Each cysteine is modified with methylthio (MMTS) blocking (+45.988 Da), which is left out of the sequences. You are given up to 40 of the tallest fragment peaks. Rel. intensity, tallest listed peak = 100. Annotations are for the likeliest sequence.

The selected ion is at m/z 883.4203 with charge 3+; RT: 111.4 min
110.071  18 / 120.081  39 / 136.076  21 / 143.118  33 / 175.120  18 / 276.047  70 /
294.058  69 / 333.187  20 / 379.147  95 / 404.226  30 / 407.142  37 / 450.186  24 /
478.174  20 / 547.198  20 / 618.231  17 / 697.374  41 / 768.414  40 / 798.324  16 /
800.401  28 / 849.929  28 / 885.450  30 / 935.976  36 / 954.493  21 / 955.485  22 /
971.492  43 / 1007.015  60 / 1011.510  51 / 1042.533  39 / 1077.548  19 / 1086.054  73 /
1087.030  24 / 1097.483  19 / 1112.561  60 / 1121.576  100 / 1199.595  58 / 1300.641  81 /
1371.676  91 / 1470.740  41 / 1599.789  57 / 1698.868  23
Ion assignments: imm(H) 110.07; y1 175.12; b3-H2O 276.05; b3 294.06; y3 333.19; a4 379.15; y4 404.23; b4 407.14; a5 450.19; b5 478.17; b6-H2O 547.20; b7-H2O 618.23; y7 697.37; y8 768.41; y16++ 800.40; y17++ 849.93; y18++ 885.45; y19++ 935.98; y9 954.49; y20++ 971.49; y21++ 1007.02; y10 1011.51; y22++ 1042.53; y23++ 1086.05; y11 1112.56; y24++ 1121.58; y12 1199.60; y13 1300.64; y14 1371.68; y15 1470.74; y16 1599.79; y17 1698.87
Candidate: CSGIASAAATAVEVATSTGWAGHVAGTR (very strong, 99%)
Mods: only the fixed ones | Calculated mass: 2647.2483 Da | Mass error: -3.5 ppm | Intensity explained: 88% | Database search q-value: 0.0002 | Protein: Nicotinate-nucleotide pyrophosphorylase [carboxylating] (Qprt, Q5I0M2) | Location: 111-138 | Measured neutral mass: 2647.239 Da | Order taken from the database: C1-G3, G22-V24, G26-T27

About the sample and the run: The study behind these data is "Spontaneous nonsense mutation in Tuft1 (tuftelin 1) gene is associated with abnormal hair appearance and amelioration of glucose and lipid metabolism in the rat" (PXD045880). Biological source: Rattus norvegicus. Sample details: strain: BXH6 recombinant inbred; material: liver; genotype: wild type. Enzyme used for proteolysis: trypsin. The instrument was Orbitrap Exploris 480, and the fragmentation method was HCD.